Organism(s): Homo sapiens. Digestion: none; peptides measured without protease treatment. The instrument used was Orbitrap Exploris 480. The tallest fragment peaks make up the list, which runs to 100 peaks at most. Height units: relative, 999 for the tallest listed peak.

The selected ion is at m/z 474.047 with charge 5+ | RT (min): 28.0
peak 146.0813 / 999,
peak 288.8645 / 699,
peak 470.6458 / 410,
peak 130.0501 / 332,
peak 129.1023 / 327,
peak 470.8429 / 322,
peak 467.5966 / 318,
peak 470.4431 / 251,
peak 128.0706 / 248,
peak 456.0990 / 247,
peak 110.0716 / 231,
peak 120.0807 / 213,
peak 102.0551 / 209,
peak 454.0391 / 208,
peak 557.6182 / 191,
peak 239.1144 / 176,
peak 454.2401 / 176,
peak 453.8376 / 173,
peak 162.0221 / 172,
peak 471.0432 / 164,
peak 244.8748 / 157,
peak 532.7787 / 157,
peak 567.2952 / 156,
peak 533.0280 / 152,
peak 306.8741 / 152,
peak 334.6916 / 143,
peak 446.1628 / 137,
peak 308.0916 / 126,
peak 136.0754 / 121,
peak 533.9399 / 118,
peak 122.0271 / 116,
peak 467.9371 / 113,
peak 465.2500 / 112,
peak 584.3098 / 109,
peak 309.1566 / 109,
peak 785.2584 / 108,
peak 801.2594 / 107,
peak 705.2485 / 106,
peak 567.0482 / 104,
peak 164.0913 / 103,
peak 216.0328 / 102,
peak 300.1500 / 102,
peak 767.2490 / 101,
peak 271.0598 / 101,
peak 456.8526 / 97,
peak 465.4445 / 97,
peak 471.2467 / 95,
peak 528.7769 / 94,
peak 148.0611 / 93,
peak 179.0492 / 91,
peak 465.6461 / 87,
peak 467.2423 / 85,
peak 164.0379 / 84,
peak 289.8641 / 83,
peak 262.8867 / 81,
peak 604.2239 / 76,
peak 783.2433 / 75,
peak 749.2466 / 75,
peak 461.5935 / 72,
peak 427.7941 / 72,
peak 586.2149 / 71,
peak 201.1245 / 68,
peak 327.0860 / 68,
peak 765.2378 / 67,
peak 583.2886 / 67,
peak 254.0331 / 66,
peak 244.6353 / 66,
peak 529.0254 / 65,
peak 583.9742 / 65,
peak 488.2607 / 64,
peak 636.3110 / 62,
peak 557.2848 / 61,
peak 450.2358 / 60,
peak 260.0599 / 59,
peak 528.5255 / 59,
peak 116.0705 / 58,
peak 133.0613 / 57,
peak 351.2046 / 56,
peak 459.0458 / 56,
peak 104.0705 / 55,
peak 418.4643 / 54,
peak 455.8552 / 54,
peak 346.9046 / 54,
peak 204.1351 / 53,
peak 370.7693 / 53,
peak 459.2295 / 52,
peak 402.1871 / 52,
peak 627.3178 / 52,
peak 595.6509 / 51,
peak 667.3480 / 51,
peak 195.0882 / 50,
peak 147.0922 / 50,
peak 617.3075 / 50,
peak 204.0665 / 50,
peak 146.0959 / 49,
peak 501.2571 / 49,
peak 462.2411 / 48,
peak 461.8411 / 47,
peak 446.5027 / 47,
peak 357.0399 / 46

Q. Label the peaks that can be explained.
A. 204.14 = y2 +KG; 351.20 = y3 +F; 488.26 = y4 +H; 244.64 = y4^2; 617.31 = y5 +E; 309.16 = y5^2; 402.19 = y7^2 +GE; 533.94 = y13^3; 557.62 = y14^3 +A; 667.35 = y17^3 +SEI; 453.84 = y19^5 +HK; 239.11 = b2 +TH; 454.24 = b4 +KS; 583.29 = b5 +E; 583.97 = b15^3; 300.15 = y5-H2O^2; 470.44 = parent-H2O^5; 470.65 = parent-NH3^5; 102.06 = immonium E; 110.07 = immonium H; 120.08 = immonium F; 454.04 = y19^5 M+1; 470.84 = parent-NH3^5 M+1; 471.04 = parent-NH3^5 M+2; 471.25 = parent-NH3^5 M+3; 584.31 = b15^3 M+1

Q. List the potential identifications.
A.
#1 THKSEIAHRFKDLGEEHFKG, firm, 99%